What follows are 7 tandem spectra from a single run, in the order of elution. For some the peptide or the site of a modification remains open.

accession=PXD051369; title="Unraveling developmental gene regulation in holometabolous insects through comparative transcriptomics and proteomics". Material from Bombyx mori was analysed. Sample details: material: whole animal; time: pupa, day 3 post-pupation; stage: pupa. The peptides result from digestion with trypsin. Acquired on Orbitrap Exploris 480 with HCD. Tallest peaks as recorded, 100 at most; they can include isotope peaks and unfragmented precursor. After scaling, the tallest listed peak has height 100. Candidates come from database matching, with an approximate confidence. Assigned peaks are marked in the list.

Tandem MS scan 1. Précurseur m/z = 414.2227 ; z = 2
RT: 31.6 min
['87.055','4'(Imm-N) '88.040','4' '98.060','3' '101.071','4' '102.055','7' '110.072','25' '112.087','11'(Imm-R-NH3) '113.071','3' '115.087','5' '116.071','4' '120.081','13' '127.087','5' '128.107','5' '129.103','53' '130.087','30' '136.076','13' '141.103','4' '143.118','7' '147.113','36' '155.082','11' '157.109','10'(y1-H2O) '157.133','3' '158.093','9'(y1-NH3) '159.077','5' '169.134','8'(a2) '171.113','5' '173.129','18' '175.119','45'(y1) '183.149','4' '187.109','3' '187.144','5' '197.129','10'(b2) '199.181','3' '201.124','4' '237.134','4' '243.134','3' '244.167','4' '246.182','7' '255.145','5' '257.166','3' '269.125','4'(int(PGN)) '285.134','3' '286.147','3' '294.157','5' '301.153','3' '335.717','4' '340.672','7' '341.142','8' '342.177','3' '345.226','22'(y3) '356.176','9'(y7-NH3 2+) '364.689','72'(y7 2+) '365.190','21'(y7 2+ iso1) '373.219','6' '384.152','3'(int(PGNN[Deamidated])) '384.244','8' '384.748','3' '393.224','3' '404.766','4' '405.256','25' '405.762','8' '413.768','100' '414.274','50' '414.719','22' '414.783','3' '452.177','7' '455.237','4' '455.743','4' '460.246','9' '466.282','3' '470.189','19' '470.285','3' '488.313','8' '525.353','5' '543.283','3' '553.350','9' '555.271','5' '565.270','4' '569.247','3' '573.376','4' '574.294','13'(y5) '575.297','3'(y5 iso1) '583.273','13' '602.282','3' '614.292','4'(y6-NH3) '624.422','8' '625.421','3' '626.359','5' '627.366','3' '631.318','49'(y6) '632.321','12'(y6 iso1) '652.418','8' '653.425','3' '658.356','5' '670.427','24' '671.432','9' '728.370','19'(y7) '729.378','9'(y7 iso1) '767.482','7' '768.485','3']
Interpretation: VPGNN[Deamidated]GLR, very strong, 99%
Molecular formula: C34H58N12O12
From protein: Carboxylic ester hydrolase (JHE, Q8WSJ5)
Organism: Bombyx mori
Measured neutral mass: 826.431 Da
Stretches of unproven order: N4-N5, G6-L7

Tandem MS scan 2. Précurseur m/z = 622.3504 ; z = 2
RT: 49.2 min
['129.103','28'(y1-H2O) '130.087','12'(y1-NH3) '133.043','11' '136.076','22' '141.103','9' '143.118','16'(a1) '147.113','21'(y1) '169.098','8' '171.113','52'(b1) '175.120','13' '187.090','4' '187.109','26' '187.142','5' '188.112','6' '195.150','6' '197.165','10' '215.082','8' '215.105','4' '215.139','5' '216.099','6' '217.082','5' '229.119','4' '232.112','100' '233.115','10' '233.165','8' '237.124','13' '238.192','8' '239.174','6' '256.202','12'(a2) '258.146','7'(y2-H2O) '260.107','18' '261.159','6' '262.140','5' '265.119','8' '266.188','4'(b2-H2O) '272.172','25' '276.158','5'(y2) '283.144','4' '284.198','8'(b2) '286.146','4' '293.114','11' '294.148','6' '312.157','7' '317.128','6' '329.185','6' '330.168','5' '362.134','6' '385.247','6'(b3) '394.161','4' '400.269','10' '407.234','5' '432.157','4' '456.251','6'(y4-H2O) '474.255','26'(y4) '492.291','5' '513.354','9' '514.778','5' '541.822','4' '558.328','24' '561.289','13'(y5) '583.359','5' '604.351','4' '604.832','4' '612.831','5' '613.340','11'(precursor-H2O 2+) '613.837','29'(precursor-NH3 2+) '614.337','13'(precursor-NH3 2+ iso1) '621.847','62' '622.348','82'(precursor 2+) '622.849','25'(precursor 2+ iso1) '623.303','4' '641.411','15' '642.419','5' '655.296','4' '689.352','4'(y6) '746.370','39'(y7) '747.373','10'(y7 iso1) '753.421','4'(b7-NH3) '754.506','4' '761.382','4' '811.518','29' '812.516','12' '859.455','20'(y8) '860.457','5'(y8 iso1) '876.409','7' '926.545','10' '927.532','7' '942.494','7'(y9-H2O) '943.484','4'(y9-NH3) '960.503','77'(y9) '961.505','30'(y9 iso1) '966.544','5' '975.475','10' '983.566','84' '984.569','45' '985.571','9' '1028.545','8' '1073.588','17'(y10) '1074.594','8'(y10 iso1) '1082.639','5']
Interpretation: [Acetyl]-KITIGQSPTEK, strong, 90%
Molecular formula: C54H94N14O19
Measured neutral mass: 1242.686 Da
Stretches of unproven order: P8-T9

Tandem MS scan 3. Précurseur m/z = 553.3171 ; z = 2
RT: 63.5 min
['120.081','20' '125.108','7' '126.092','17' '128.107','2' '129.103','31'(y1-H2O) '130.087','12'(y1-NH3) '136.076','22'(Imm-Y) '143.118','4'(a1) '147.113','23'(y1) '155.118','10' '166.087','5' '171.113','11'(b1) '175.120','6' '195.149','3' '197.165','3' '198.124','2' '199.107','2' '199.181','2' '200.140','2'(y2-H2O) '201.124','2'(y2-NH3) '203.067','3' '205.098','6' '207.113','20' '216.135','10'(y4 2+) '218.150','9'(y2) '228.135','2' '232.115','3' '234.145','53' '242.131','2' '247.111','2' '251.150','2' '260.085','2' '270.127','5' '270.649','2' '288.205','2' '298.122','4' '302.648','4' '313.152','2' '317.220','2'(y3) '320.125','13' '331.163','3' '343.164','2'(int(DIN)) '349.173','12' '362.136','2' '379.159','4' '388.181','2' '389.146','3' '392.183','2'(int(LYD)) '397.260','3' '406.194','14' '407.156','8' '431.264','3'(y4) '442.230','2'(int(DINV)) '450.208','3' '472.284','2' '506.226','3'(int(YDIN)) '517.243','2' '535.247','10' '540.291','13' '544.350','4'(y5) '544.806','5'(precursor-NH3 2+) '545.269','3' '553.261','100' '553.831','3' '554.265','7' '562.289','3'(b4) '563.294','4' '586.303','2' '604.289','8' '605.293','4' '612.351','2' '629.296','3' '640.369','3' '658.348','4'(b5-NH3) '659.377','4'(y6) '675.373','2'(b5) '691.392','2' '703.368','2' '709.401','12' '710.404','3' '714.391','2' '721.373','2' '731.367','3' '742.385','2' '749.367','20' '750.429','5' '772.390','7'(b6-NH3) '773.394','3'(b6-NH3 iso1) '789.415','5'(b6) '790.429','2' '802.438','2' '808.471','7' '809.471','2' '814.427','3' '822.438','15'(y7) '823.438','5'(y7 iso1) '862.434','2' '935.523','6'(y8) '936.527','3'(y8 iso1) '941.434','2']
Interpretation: [Acetyl]-KLYDINVAK, strong, 90%
Molecular formula: C51H84N12O15
From protein: Ribosomal protein L23A (RpL23A, Q5UAR5)
Organism: Bombyx mori
Measured neutral mass: 1104.620 Da
Stretches of unproven order: none

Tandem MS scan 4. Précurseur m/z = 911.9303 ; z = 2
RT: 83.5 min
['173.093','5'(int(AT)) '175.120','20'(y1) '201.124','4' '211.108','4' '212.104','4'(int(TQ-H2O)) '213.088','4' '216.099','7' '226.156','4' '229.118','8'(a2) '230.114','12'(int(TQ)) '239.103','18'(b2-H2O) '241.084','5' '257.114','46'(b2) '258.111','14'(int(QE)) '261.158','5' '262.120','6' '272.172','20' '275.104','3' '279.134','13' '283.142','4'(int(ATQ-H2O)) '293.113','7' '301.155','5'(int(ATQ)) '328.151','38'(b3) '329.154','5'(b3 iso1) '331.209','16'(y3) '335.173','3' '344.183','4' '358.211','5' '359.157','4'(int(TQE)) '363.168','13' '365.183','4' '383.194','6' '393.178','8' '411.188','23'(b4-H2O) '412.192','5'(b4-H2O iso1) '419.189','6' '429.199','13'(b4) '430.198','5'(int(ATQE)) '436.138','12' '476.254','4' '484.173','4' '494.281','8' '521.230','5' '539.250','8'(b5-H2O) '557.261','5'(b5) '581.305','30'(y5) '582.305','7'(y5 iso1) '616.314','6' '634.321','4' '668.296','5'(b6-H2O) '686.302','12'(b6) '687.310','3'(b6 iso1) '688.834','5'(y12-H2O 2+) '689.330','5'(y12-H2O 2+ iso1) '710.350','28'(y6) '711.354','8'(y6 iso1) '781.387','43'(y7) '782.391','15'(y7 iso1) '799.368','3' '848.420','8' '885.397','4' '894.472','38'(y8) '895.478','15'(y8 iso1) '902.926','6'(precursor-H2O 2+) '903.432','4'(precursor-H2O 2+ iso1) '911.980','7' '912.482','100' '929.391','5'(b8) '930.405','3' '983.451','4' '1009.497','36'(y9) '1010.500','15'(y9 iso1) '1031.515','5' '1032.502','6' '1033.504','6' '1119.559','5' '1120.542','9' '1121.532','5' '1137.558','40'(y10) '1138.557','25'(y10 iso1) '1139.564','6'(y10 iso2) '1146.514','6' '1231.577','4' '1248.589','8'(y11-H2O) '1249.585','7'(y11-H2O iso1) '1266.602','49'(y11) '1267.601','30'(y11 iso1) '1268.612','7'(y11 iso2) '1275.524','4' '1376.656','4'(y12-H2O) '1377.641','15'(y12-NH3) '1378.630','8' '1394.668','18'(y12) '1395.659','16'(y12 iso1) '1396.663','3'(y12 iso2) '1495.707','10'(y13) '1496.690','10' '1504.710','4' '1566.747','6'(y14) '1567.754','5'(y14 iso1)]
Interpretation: [Acetyl]-VDATQEQDLAESYGVR, strong, 85%
Molecular formula: C76H119N21O31
From protein: Protein disulfide-isomerase (PDI, Q9GPH2)
Organism: Bombyx mori
Measured neutral mass: 1821.846 Da
Stretches of unproven order: V1-D2, S12-Y13, G14-V15

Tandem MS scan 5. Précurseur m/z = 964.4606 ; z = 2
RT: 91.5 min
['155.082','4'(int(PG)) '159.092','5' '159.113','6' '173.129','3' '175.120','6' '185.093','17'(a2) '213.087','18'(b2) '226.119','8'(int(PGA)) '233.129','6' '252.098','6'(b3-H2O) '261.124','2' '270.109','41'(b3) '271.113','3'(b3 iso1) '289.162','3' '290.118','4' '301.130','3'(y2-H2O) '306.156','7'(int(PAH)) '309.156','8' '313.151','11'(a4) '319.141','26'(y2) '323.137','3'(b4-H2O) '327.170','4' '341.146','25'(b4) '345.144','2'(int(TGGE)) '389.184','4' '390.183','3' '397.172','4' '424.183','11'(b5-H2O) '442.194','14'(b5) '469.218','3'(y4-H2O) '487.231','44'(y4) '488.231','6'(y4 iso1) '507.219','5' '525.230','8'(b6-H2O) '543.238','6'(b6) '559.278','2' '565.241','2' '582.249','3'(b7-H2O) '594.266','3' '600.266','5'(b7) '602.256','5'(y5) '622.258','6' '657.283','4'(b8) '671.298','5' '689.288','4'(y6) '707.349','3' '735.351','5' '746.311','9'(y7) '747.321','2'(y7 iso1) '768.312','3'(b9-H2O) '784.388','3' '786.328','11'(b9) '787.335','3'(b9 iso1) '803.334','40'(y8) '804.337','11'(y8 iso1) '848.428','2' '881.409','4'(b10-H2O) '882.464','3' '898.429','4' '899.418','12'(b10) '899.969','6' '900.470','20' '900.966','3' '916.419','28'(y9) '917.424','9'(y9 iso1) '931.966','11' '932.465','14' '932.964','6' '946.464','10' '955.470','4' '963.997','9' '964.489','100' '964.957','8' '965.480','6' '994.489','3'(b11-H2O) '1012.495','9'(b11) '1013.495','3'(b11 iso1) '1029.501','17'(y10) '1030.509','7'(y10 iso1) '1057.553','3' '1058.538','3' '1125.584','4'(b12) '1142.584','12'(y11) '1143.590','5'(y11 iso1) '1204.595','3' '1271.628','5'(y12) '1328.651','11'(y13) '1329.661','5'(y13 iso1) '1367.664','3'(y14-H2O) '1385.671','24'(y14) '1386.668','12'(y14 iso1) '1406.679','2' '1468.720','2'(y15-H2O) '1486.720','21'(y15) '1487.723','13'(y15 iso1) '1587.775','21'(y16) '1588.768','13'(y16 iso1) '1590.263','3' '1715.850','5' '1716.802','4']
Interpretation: DPGATTGGELLLGGSDPAHY, very strong, 99%
Molecular formula: C83H126N22O31
Measured neutral mass: 1926.907 Da
Stretches of unproven order: D1-P2, P17-A18, H19-Y20

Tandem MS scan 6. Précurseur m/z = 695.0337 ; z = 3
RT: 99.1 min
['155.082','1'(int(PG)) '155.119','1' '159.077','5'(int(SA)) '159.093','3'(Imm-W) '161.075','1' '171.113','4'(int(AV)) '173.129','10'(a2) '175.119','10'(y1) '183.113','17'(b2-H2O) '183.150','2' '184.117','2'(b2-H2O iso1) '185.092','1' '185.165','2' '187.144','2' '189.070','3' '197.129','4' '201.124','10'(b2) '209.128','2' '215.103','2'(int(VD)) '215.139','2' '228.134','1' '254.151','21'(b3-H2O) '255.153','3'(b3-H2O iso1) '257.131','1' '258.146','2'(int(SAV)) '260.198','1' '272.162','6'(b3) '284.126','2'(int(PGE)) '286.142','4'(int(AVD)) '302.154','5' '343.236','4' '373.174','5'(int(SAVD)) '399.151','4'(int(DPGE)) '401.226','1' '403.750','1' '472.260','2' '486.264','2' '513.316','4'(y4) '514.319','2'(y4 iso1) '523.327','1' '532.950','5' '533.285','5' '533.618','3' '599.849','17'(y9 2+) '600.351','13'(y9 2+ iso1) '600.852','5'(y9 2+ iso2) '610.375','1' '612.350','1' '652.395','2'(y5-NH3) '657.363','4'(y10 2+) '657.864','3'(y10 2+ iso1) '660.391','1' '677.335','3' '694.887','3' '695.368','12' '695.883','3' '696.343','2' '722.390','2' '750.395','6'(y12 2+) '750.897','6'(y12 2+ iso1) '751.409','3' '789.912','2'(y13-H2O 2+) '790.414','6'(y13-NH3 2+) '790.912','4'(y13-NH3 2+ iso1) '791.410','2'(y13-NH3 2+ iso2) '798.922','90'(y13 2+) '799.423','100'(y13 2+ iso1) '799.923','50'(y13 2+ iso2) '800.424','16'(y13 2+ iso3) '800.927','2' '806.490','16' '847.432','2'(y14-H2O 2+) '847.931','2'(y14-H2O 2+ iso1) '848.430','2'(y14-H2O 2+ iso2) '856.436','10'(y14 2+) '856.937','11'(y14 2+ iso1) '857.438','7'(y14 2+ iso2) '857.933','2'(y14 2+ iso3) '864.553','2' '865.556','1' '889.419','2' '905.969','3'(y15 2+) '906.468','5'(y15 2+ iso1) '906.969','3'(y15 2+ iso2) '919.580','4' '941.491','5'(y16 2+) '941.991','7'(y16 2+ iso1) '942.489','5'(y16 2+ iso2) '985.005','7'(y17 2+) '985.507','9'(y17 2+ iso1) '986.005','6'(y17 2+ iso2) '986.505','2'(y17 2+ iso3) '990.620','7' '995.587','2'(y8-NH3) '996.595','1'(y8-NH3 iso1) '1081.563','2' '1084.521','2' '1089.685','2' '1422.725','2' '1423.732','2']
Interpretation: ISAVDPGEDWMIVRPLQR selected as M+1, very strong, 99%
Molecular formula: C92H148N26O27S
From protein: Glucosamine 6-phosphate N-acetyltransferase (692816, A0A8R2DKI6)
Organism: Bombyx mori
Measured neutral mass: 2082.079 Da (M+1 peak)
Stretches of unproven order: G7-E8, W10-R14, P15-Q17

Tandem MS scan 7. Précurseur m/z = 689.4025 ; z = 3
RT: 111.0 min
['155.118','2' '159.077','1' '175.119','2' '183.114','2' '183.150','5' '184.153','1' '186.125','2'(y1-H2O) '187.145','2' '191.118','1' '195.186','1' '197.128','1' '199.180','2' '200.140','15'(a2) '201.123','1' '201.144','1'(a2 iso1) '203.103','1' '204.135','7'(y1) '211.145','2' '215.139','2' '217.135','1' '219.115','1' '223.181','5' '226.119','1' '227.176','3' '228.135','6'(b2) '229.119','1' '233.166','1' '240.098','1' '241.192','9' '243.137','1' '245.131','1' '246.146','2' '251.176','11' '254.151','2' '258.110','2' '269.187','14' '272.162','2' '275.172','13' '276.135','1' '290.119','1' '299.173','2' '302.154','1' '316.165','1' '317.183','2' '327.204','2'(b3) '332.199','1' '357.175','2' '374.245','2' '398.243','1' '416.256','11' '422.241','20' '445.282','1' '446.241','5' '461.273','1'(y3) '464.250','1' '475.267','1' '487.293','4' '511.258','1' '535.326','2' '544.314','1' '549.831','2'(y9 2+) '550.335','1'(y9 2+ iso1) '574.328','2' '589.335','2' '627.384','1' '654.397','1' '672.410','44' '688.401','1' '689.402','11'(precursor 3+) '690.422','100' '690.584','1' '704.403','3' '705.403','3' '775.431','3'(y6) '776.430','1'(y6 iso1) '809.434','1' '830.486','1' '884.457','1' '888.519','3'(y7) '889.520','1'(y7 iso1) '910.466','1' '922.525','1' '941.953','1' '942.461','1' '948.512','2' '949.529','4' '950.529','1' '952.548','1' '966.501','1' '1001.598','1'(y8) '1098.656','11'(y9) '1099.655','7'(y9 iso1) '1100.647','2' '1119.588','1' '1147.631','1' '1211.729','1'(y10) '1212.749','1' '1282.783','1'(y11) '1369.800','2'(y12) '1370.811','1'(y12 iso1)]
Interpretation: NIVEQISALPILSNLKEK[Carbamidomethyl], moderate, 70%
Measured neutral mass: 2065.186 Da